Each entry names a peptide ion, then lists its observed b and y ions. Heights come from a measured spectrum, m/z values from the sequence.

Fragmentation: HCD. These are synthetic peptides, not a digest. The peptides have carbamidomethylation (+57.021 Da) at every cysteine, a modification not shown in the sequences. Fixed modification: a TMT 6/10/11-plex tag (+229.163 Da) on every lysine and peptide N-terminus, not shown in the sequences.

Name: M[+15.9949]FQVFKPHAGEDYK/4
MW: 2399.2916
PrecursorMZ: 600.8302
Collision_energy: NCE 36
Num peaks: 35
270.173 3 y2 2+
376.276 53 y1
377.206 12 b1
456.237 2 y6 2+
497.285 19 b8 3+
501.617 2 y9 3+
520.964 6 b9 3+
524.274 13 b2
524.767 12 y7 2+
539.339 76 y2
539.971 4 b10 3+
550.640 4 y10 3+
573.293 28 y8 2+
582.985 6 b11 3+
583.663 3 y11 3+
621.327 11 b12 3+
626.349 1 y12 3+
628.367 100 b6 2+
652.333 20 b3
654.366 51 y3
675.372 4 y13 3+
676.894 3 b7 2+
745.423 9 b8 2+
751.401 17 b4
751.922 13 y9 2+
783.409 19 y4
825.456 18 y10 2+
840.430 87 y5
874.990 6 y11 2+
898.469 4 b5
911.467 62 y6
931.487 1 b12 2+
1012.554 3 y13 2+
1048.526 11 y7
1145.579 22 y8

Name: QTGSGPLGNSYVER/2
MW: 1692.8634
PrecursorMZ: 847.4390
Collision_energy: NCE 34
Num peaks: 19
175.119 91 y1
304.162 9 y2
358.229 100 b1
459.276 43 b2
516.298 28 b3
603.330 33 b4
653.325 19 y5
660.351 38 b5
824.390 23 y7
870.488 35 b7
927.510 20 b8
1034.526 24 y9
1041.553 11 b9
1091.548 31 y10
1178.580 9 y11
1235.601 39 y12
1291.648 7 b11
1336.649 61 y13
1519.759 23 b13

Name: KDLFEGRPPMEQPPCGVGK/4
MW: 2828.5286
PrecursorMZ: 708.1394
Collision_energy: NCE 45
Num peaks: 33
294.218 5 b1 2+
351.731 79 b2 2+
375.212 2 y5 2+
376.276 46 y1
408.273 17 b3 2+
423.739 11 y6 2+
433.297 100 y2
435.596 2 b7 3+
472.265 9 y7 2+
481.807 15 b4 2+
532.366 21 y3
536.295 2 y8 2+
543.978 4 b10 3+
546.329 35 b5 2+
574.839 11 b6 2+
586.992 16 b11 3+
587.428 9 b1
589.387 54 y4
629.678 7 b12 3+
652.890 12 b7 2+
662.029 2 b13 3+
701.416 2 b8 2+
702.455 24 b2
749.418 36 y5
815.463 4 b10 2+
846.471 32 y6
879.984 17 b11 2+
943.523 13 y7
944.014 8 b12 2+
962.608 5 b4
992.540 4 b13 2+
1091.650 6 b5
1148.672 6 b6

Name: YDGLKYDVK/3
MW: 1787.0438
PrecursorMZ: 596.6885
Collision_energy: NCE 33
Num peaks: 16
376.276 30 y1
393.234 17 b1
475.344 100 y2
508.260 79 b2
518.316 17 b5 2+
555.850 9 y5 2+
565.282 5 b3
590.371 17 y3
599.847 9 b6 2+
612.392 4 y6 2+
640.903 73 y7 2+
657.361 99 b7 2+
678.366 8 b4
698.416 15 y8 2+
706.895 6 b8 2+
753.434 14 y4

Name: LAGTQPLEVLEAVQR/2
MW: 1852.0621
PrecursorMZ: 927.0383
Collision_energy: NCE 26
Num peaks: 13
175.119 40 y1
343.254 60 b1
414.291 60 b2
473.283 40 y4
572.361 40 b4
700.419 100 b5
814.478 20 y7
1039.599 20 b8
1153.658 100 y10
1281.716 20 y11
1380.794 40 b11
1439.785 40 y13
1510.822 60 y14

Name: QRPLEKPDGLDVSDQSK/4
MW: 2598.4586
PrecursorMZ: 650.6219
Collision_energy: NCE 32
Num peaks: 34
232.158 2 y2 2+
257.669 3 b2 2+
296.187 2 y3 2+
353.700 2 y4 2+
376.276 17 y1
397.216 1 y5 2+
404.261 2 b6 3+
427.258 3 b5 2+
463.308 42 y2
474.954 62 b8 3+
493.961 2 b9 3+
514.330 1 b2
531.656 4 b10 3+
569.998 100 b11 3+
591.366 23 y3
603.021 25 b12 3+
605.887 2 b6 2+
632.031 19 b13 3+
670.374 54 b14 3+
706.393 18 y4
711.927 11 b8 2+
713.060 21 b15 3+
740.438 2 b9 2+
742.071 4 b16 3+
793.425 22 y5
796.980 4 b10 2+
853.509 1 b5
854.493 30 b11 2+
892.494 9 y6
904.028 8 b12 2+
947.544 5 b13 2+
1005.057 11 b14 2+
1007.521 2 y7
1177.626 8 y9

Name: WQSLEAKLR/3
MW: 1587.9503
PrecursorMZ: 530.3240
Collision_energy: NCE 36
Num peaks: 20
175.119 100 y1
288.203 7 y2
358.753 85 y4 2+
416.250 27 b1
423.274 5 y5 2+
479.816 7 y6 2+
523.332 17 y7 2+
544.308 37 b2
587.361 41 y8 2+
631.340 63 b3
645.461 5 y3
651.385 76 b7 2+
707.927 59 b8 2+
744.424 27 b4
845.541 15 y5
873.467 41 b5
944.504 10 b6
958.625 7 y6
1045.657 22 y7
1173.715 17 y8

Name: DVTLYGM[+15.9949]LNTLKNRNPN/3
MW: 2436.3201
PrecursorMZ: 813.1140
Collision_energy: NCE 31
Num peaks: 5
230.114 50 y2
345.197 100 b1
444.266 50 b2
658.397 100 b4
780.430 50 y11 2+

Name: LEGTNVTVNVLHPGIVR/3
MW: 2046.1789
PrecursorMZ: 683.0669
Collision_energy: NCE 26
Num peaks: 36
175.119 11 y1
271.176 1 y5 2+
274.187 3 y2
339.706 25 y6 2+
343.254 3 b1
396.248 12 y7 2+
444.293 4 y4
445.782 8 y8 2+
472.297 3 b2
502.804 18 y9 2+
529.318 2 b3
541.346 100 y5
552.338 12 y10 2+
602.862 10 y11 2+
630.366 6 b4
652.396 2 y12 2+
678.405 81 y6
744.409 36 b5
753.927 40 b12 2+
788.452 1 y15 2+
791.489 63 y7
802.454 3 b13 2+
830.965 1 b14 2+
843.477 29 b6
852.973 1 y16 2+
887.507 3 b15 2+
890.557 13 y8
937.041 7 b16 2+
944.525 22 b7
1004.600 36 y9
1043.593 11 b8
1103.668 11 y10
1157.636 11 b9
1204.716 6 y11
1256.705 7 b10
1369.789 13 b11

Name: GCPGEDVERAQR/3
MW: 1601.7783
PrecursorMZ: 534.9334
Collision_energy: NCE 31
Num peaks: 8
175.119 29 y1
265.662 14 y4 2+
379.717 100 y6 2+
437.230 29 y7 2+
447.222 29 b2
714.841 43 b11 2+
730.339 14 b5
845.366 57 b6

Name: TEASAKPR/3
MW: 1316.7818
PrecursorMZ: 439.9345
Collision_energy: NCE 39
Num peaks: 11
175.119 100 y1
272.172 31 y2
331.218 10 b1
429.772 14 y6 2+
460.260 25 b2
494.293 8 y7 2+
523.816 27 b6 2+
531.298 15 b3
618.330 19 b4
689.367 14 b5
858.536 7 y6

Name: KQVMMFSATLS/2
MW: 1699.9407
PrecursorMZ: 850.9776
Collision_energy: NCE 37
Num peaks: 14
219.134 8 y2
538.822 100 b5 2+
587.428 15 b1
612.356 64 b6 2+
655.872 76 b7 2+
691.390 23 b8 2+
715.487 10 b2
741.914 8 b9 2+
814.555 10 b3
945.596 13 b4
1076.636 9 b5
1223.704 4 b6
1310.736 4 b7
1381.774 2 b8

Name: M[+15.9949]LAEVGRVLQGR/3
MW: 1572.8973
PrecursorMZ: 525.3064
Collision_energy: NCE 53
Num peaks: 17
175.119 100 y1
232.140 39 y2
360.199 39 y3
364.730 3 y6 2+
377.206 29 b1
393.241 8 y7 2+
442.775 38 y8 2+
473.283 62 y4
490.290 16 b2
501.784 2 b7 2+
507.296 5 y9 2+
542.815 20 y10 2+
561.327 7 b3
572.352 49 y5
599.357 13 y11 2+
690.369 4 b4
728.453 8 y6